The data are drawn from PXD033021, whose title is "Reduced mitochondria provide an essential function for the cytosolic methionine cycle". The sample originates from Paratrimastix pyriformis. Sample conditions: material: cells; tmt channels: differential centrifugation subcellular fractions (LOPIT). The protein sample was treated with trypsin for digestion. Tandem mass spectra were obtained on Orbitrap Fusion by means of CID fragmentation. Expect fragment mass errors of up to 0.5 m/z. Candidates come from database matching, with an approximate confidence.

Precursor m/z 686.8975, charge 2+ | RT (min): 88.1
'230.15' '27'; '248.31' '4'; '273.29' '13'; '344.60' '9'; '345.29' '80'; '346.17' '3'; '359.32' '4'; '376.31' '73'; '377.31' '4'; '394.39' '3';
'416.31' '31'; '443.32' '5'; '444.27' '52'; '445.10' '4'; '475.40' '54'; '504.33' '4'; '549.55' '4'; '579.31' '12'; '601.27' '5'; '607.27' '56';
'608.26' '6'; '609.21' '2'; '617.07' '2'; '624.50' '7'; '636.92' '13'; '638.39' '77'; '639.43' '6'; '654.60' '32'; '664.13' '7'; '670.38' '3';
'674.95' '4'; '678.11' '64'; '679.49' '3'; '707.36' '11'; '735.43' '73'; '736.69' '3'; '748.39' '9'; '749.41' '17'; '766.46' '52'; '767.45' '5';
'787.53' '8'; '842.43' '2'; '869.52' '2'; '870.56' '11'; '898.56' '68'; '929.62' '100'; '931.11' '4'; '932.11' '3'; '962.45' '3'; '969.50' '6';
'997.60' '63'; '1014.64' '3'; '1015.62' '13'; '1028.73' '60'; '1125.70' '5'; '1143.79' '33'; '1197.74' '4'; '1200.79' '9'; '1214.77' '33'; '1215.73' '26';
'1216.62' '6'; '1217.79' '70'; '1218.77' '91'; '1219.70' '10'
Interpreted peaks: 376.31 -> y_1 +K[+229.1629] | 475.40 -> y_2 +V | 638.39 -> y_3 +Y | 766.46 -> y_4 +Q | 929.62 -> y_5 +Y | 1028.73 -> y_6 +V | 345.29 -> b_1 +[+229.1629]-N[+0.9840] | 444.27 -> b_2 +V | 607.27 -> b_3 +Y | 735.43 -> b_4 +Q | 898.56 -> b_5 +Y | 997.60 -> b_6 +V | 359.32 -> y_1-NH3 | 749.41 -> y_4-NH3 | 416.31 -> a_2 | 579.31 -> a_3 | 707.36 -> a_4 | 870.56 -> a_5 | 678.11 -> p-H2O++ | 377.31 -> y_1 isotope | 445.10 -> b_2 isotope | 608.26 -> b_3 isotope | 639.43 -> y_3 isotope | 767.45 -> y_4 isotope
Top candidate: [+229.1629]-N[+0.9840]VYQYVK[+229.1629] (99%)
Mods: a TMT 6/10/11-plex tag on the N-terminus, deamidation on N1 and a TMT 6/10/11-plex tag on K7; Molecular formula: C59[13C]8H103N11[15N]2O17; Theoretical neutral mass: 1371.7804 Da; Share of listed intensity explained: 67%; Source protein: Ribosomal protein L34e (PAPYR_1275, A0ABQ8USI9); Residues: 30-36; Organism: Paratrimastix pyriformis; Residues whose order the peaks leave open: none